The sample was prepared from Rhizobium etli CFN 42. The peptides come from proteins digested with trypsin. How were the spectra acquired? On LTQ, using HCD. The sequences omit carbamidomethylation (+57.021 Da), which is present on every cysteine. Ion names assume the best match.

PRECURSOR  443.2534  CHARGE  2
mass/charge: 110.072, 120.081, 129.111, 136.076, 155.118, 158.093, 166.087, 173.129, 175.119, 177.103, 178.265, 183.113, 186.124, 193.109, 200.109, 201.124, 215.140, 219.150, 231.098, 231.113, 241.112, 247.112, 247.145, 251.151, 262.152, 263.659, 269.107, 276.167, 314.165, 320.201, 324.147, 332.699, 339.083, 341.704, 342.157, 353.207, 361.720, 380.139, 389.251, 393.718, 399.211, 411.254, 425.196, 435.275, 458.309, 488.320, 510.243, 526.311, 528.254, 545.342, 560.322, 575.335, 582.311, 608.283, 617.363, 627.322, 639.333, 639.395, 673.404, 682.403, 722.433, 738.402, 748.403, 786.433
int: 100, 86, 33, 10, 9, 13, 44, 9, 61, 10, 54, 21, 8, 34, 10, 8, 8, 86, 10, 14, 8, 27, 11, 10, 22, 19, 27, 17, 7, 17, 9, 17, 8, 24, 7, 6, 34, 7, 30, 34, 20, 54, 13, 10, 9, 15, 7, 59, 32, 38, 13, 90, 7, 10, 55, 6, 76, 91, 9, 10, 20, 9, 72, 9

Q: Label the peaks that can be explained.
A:
m/z 175.119: y1 +R
m/z 276.167: y2 +T
m/z 389.251: y3 +L
m/z 526.311: y4 +H
m/z 263.659: y4²⁺
m/z 639.395: y5 +L
m/z 320.201: y5²⁺
m/z 786.433: y6 +M(+15.99)
m/z 393.718: y6²⁺
m/z 247.112: b2 +VM(+15.99)
m/z 158.093: y1-NH3
m/z 722.433: y6-CH4SO
m/z 361.720: y6-CH4SO²⁺
m/z 183.113: b2-CH4SO
m/z 411.254: precursor-CH4SO²⁺
m/z 110.072: H immonium

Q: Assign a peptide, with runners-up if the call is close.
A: VM(+15.99)LHLTR
Confidence: 99%
Apparently also in the isolation window: GFHSVALR (2+), giving b3 342.157, y4 458.309, b5 528.254, y5 545.342, y6 682.403